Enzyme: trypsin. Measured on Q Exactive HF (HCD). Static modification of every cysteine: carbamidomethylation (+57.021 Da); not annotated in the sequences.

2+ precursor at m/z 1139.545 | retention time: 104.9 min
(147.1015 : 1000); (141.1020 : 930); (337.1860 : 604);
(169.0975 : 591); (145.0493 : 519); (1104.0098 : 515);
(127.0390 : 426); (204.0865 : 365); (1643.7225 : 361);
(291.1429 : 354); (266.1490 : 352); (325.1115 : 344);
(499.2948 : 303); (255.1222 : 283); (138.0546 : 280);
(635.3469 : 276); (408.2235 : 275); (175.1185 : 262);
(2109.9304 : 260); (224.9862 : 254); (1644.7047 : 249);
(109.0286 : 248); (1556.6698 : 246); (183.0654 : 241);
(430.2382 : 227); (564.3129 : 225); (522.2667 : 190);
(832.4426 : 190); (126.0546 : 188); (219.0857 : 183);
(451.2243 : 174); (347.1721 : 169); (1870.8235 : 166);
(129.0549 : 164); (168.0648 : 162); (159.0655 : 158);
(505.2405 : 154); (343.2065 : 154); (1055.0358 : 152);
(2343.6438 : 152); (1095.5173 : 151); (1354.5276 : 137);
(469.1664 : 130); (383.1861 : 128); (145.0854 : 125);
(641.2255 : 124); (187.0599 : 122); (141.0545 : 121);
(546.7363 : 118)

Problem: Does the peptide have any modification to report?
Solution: Nope.

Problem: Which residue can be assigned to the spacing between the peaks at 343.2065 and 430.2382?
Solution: They sit 87.0317 apart, and that matches serine (S) (residue mass 87.0320).

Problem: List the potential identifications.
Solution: APPAANLSGTGSCFDTTSLSPAR
Probability correct: 99%
Alternatives: none

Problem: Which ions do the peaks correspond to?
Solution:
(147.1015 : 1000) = n/a; (141.1020 : 930) = a(2)+; (337.1860 : 604) = b(4)+;
(169.0975 : 591) = b(2)+; (145.0493 : 519) = n/a; (1104.0098 : 515) = y(22)++;
(127.0390 : 426) = n/a; (204.0865 : 365) = n/a; (1643.7225 : 361) = y(16)+;
(291.1429 : 354) = n/a; (266.1490 : 352) = b(3)+; (325.1115 : 344) = n/a;
(499.2948 : 303) = n/a; (255.1222 : 283) = n/a; (138.0546 : 280) = n/a;
(635.3469 : 276) = b(7)+; (408.2235 : 275) = b(5)+; (175.1185 : 262) = y(1)+;
(2109.9304 : 260) = n/a; (224.9862 : 254) = n/a; (1644.7047 : 249) = n/a;
(109.0286 : 248) = n/a; (1556.6698 : 246) = y(15)+; (183.0654 : 241) = n/a;
(430.2382 : 227) = y(4)+; (564.3129 : 225) = int. PPAANL; (522.2667 : 190) = b(6)+;
(832.4426 : 190) = y(8)+; (126.0546 : 188) = n/a; (219.0857 : 183) = n/a;
(451.2243 : 174) = int. PPAAN; (347.1721 : 169) = n/a; (1870.8235 : 166) = y(18)+;
(129.0549 : 164) = n/a; (168.0648 : 162) = n/a; (159.0655 : 158) = n/a;
(505.2405 : 154) = b(6)-NH3+; (343.2065 : 154) = y(3)+; (1055.0358 : 152) = n/a;
(2343.6438 : 152) = n/a; (1095.5173 : 151) = y(22)-NH3++; (1354.5276 : 137) = n/a;
(469.1664 : 130) = n/a; (383.1861 : 128) = n/a; (145.0854 : 125) = n/a;
(641.2255 : 124) = n/a; (187.0599 : 122) = n/a; (141.0545 : 121) = n/a;
(546.7363 : 118) = n/a